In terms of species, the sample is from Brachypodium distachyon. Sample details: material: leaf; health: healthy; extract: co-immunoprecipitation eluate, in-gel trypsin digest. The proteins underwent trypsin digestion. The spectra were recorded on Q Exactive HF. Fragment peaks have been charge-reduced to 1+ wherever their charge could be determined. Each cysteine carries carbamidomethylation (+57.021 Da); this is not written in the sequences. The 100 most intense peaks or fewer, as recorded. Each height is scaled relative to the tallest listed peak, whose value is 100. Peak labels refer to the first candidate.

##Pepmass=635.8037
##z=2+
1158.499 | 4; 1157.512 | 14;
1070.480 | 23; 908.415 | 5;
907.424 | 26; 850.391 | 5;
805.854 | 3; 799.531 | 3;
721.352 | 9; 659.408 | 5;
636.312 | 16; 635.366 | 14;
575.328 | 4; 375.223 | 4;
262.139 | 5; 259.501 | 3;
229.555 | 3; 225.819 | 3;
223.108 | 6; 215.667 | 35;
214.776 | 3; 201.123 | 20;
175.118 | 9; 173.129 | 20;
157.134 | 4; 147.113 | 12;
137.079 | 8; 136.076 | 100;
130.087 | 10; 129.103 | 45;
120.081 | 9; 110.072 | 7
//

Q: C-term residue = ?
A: Lysine (K).

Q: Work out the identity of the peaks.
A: y1 +K = 147.113, y2 +D = 262.139, y3 +L = 375.223, y6 +SQM = 721.352, y7 +E = 850.391, y8 +G = 907.424, y9 +Y = 1070.480, y10 +S = 1157.512, b2 +IS = 201.123, y1-18 = 129.103, y1-17 = 130.087, a2 = 173.129, immonium Y = 136.076, immonium Y iso1 = 137.079

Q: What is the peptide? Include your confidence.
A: ISYGESQMLDK
Assignment confidence: confident, 99%

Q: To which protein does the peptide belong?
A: V-type proton ATPase subunit (LOC100827887, I1HNY4), residues 281 to 291.

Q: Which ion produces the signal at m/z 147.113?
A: The ion observed at m/z 147.113 is y1. It represents the last residue (K), charge 1+.

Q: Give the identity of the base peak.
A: mz=136.076; ion=immonium Y; description=the immonium ion of tyrosine

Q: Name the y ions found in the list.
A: y1, y2, y3, y6, y7, y8, y9 and y10.